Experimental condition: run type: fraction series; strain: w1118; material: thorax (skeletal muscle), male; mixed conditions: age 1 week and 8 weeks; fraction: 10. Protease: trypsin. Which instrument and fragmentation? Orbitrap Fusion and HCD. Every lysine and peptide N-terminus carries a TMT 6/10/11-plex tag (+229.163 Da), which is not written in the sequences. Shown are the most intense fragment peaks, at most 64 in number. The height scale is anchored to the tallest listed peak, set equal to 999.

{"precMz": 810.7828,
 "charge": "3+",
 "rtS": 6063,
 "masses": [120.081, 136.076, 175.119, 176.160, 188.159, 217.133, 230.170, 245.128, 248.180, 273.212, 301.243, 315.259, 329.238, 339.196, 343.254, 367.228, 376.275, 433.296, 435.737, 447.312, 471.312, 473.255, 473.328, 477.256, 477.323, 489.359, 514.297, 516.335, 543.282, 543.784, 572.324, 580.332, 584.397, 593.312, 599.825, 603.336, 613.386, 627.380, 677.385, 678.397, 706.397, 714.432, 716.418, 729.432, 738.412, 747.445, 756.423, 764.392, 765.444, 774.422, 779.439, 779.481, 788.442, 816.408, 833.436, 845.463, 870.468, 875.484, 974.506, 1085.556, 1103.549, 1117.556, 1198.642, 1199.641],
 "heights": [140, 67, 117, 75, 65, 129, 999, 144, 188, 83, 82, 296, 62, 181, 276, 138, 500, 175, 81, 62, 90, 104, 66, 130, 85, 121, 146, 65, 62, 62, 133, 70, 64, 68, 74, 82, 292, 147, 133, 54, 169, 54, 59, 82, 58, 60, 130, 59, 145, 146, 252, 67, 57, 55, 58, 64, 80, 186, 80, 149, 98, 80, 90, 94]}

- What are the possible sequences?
  - HFIENTNLPFLPTPM[+15.9949]GK (confidence 0.99)

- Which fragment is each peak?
  120.081 [F immonium] | 230.170 [intact tag] | 339.196 [y4²⁺] | 367.228 [b1] | 376.275 [y1] | 433.296 [y2] | 435.737 [b5²⁺] | 477.256 [b6-H2O²⁺] | 514.297 [b2] | 516.335 [y3-CH4SO] | 543.282 [b7²⁺] | 543.784 [b7²⁺ M+1] | 580.332 [y3] | 599.825 [b8²⁺] | 613.386 [y4-CH4SO] | 627.380 [b3] | 677.385 [y4] | 714.432 [y5-CH4SO] | 738.412 [b4-H2O] | 756.423 [b4] | 870.468 [b5] | 875.484 [y6] | 1085.556 [b7] | 1198.642 [b8] | 1199.641 [b8 M+1]

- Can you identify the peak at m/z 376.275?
  m/z 376.275 is identified as y1, representing the last residue (K), charge 1+.

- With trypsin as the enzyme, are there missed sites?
  No site was missed.